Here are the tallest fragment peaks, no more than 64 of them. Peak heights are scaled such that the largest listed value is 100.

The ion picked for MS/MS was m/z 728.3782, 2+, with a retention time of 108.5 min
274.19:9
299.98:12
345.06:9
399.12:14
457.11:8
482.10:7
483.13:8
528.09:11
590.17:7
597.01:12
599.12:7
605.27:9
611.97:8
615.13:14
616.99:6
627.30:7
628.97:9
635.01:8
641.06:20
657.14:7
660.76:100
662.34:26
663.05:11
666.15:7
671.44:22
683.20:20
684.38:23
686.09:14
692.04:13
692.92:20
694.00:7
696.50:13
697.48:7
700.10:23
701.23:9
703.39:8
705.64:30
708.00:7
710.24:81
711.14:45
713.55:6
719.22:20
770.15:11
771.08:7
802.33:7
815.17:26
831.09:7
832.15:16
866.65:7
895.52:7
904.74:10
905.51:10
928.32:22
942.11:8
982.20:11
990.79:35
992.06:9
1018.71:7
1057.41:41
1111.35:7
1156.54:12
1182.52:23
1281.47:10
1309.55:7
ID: DALVEIEC(nem)IAVR, 99%
Formula: C63H106N16O21S | Theoretical neutral mass: 1454.7439 Da | Error: -1.4 ppm | Matched intensity: 26% | Cleavages seen: 8 of 11 | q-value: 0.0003 | Residues whose order the peaks leave open: D1-L3, C8-I9
Fragment annotation:
y2+ 274.19
b3+ 299.98
y3+ 345.06
b4+ 399.12
b5+ 528.09
b6+ 641.06
y5+ 686.09
p-H2O++ 719.22
b7+ 770.15
y6+ 815.17
y7+ 928.32
y8+ 1057.41
b9+ 1111.35
y9+ 1156.54
b10+ 1182.52
b11+ 1281.47

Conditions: Proteins were cut into peptides with trypsin. Peptides were fragmented with CID and the spectra were recorded on Orbitrap Fusion Lumos. Fragments were measured at unit resolution, so match them within 0.5 m/z.